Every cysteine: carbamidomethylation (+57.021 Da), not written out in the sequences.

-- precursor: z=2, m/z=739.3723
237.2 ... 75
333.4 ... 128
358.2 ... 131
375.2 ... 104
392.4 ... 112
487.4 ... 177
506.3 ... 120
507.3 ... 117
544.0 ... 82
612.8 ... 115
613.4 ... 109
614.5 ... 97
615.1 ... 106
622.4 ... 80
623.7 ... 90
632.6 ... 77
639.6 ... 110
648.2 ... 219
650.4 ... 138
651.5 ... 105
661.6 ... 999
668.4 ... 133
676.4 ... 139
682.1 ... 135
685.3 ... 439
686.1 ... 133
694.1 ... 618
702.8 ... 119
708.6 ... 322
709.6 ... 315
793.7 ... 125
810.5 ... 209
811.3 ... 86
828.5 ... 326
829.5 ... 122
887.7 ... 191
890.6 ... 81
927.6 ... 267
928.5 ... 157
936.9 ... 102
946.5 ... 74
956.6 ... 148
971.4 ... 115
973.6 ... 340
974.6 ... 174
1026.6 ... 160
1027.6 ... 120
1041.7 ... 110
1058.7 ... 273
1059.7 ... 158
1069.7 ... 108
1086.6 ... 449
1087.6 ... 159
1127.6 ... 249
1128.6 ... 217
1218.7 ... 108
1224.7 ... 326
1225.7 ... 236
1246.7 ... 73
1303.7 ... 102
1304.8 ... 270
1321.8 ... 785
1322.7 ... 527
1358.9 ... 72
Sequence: RPPTVVCYICGR [secure, 99%]
Modified residues: only the fixed ones | Error: -2.0 ppm | Cleavages seen: 11 of 11 | Order taken from the database: none
Ions assigned: b2-NH3 (237.2), y3-NH3 (375.2), y4-H2O or b8++ (487.4), b9++ (544.0), y10++ (612.8), b6-H2O (632.6), b6 (650.4), y11++ (661.6), y5 (668.4), b7 (810.5), y6 (828.5), y6 13C (829.5), y7 (927.6), y7 13C (928.5), b8-NH3 (956.6), b8 (973.6), b8 13C (974.6), y8 (1026.6), y8 13C (1027.6), a9 (1058.7), b9-NH3 (1069.7), b9 (1086.6), b9 13C (1087.6), y9 (1127.6), y9 13C (1128.6), a10 (1218.7), y10 (1224.7), y10 13C (1225.7), b10 (1246.7), b11 (1303.7), y11 (1321.8), y11 13C (1322.7)

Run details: The sample originates from Sus scrofa domesticus. Conditions of this sample: strain: Pietrain; material: ejaculated spermatozoa; health: mature fertile; fraction: gel band 18; extract: SDS extraction, SDS-PAGE in-gel tryptic digest. The peptides come from proteins digested with trypsin. Fragmentation was carried out by CID, with LTQ Orbitrap Velos as the instrument. Fragments were measured at unit resolution, so match them within 0.5 m/z.